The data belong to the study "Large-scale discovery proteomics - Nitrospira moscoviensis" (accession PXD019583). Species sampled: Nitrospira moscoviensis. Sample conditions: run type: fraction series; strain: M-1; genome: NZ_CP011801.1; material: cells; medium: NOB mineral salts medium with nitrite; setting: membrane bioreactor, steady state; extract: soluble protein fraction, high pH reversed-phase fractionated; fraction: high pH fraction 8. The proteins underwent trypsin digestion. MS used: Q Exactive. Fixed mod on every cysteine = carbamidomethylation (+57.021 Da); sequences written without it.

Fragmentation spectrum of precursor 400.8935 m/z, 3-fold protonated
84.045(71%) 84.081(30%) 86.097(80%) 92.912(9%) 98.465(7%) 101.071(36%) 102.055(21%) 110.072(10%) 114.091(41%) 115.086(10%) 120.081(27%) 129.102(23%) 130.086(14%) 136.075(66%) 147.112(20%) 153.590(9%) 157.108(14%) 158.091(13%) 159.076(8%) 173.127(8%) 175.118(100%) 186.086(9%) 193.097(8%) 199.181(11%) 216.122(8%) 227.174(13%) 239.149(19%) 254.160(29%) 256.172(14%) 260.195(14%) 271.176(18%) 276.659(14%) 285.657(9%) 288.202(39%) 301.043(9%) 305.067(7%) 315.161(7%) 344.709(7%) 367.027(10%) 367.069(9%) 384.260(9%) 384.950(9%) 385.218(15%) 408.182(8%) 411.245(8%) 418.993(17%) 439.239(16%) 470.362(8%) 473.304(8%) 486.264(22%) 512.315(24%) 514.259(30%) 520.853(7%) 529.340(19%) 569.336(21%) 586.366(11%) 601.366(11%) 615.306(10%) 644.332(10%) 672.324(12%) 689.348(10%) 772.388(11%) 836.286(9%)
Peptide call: VREETGQLLR
Confidence: 99%
Calculated mass: 1199.6622 Da; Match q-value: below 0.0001; Protein's organism: Nitrospira moscoviensis; Neutral mass: 1199.659 Da; Order taken from the database: V1-R2, Q7-L8
Fragment annotation:
84.045(71%) [Imm-E-18] 84.081(30%) [?] 86.097(80%) [Imm-L/I] 92.912(9%) [?] 98.465(7%) [?] 101.071(36%) [Imm-Q] 102.055(21%) [Imm-E] 110.072(10%) [?] 114.091(41%) [?] 115.086(10%) [?] 120.081(27%) [?] 129.102(23%) [?] 130.086(14%) [?] 136.075(66%) [?] 147.112(20%) [?] 153.590(9%) [?] 157.108(14%) [y1-18] 158.091(13%) [y1-17] 159.076(8%) [?] 173.127(8%) [?] 175.118(100%) [y1] 186.086(9%) [?] 193.097(8%) [?] 199.181(11%) [?] 216.122(8%) [?] 227.174(13%) [?] 239.149(19%) [b2-17] 254.160(29%) [?] 256.172(14%) [b2] 260.195(14%) [?] 271.176(18%) [y2-17] 276.659(14%) [?] 285.657(9%) [?] 288.202(39%) [y2] 301.043(9%) [?] 305.067(7%) [?] 315.161(7%) [?] 344.709(7%) [?] 367.027(10%) [?] 367.069(9%) [?] 384.260(9%) [y3-17] 384.950(9%) [?] 385.218(15%) [b3] 408.182(8%) [?] 411.245(8%) [?] 418.993(17%) [?] 439.239(16%) [?] 470.362(8%) [?] 473.304(8%) [?] 486.264(22%) [a4] 512.315(24%) [y4-17] 514.259(30%) [b4] 520.853(7%) [?] 529.340(19%) [y4] 569.336(21%) [y5-17] 586.366(11%) [y5] 601.366(11%) [?] 615.306(10%) [b5] 644.332(10%) [a6] 672.324(12%) [b6] 689.348(10%) [?] 772.388(11%) [?] 836.286(9%) [?]